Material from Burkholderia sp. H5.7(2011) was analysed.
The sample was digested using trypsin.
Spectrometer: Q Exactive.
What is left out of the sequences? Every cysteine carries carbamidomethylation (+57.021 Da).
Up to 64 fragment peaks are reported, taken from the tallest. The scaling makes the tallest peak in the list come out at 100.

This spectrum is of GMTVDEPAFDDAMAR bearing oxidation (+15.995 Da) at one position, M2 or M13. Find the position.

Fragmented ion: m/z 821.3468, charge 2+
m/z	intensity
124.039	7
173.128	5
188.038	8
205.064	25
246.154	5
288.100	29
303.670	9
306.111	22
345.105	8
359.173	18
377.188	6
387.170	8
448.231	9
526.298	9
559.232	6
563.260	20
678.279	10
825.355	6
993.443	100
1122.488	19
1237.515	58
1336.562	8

Looking at b2 at 205.064, y9 at 993.443 and y11 at 1237.515, the match is with M2, not with M13. The peptide is GM[Oxidation]TVDEPAFDDAMAR; the site is M2.

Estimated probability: 99%
Assignments: 205.064: b2; 246.154: y2; 288.100: b3-H2O; 306.111: b3; 387.170: b4-H2O; 448.231: y4; 563.260: y5; 678.279: y6; 825.355: y7; 993.443: y9; 1122.488: y10; 1237.515: y11